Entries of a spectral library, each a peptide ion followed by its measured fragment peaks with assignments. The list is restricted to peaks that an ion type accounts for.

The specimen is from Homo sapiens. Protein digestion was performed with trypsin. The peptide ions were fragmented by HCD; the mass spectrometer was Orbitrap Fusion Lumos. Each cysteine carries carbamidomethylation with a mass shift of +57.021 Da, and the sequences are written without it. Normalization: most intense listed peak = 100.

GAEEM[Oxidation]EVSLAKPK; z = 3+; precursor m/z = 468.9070
129.066 42 b2
129.102 97 y1-H2O
147.113 13 y1
226.155 26 y2-H2O
244.166 100 y2
372.261 24 y3
443.298 43 y4
556.383 23 y5
643.415 83 y6
742.485 20 y7
871.523 13 y8
Confidence: 0.99

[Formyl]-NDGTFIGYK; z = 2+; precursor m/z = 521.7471
115.050 18 a1
120.081 36 imm. F
129.102 61 y1-H2O
130.086 35 y1-NH3
136.075 31 imm. Y
143.045 25 b1
147.113 79 y1
240.061 37 b2-H2O
258.072 34 b2
310.176 32 y2
367.198 100 y3
398.131 38 b4-H2O
480.283 47 y4
627.351 41 y5
728.399 17 y6
785.423 30 y7
Confidence: 0.90